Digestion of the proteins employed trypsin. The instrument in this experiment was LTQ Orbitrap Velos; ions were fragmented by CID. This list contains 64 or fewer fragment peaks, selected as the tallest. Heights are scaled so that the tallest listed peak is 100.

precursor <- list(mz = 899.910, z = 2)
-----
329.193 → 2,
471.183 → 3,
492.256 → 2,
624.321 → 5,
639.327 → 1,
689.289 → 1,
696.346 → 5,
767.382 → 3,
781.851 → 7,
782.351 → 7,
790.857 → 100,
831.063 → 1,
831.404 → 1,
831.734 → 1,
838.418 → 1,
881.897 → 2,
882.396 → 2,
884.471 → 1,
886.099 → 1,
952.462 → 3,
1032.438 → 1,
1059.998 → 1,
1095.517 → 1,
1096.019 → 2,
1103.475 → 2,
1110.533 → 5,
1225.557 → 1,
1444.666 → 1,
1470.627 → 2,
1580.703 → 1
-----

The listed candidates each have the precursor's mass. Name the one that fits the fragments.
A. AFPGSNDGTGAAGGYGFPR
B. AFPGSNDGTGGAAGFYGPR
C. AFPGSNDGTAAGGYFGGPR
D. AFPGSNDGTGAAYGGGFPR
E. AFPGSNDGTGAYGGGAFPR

B: AFPGSNDGTGGAAGFYGPR.

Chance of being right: 0.99
Labelled peaks:
* 329.19 = y3
* 492.26 = y4
* 639.33 = y5
* 696.35 = y6
* 767.38 = y7
* 838.42 = y8
* 952.46 = y10
* 1110.53 = y12
* 1225.56 = y13
* 1580.70 = y17
* 790.86 = y17²⁺
* 689.29 = b7
* 1032.44 = b12
* 1103.48 = b13
* 1470.63 = b16
* 781.85 = y17-H2O²⁺
* 782.35 = y17-NH3²⁺
* 471.18 = int(PGSND)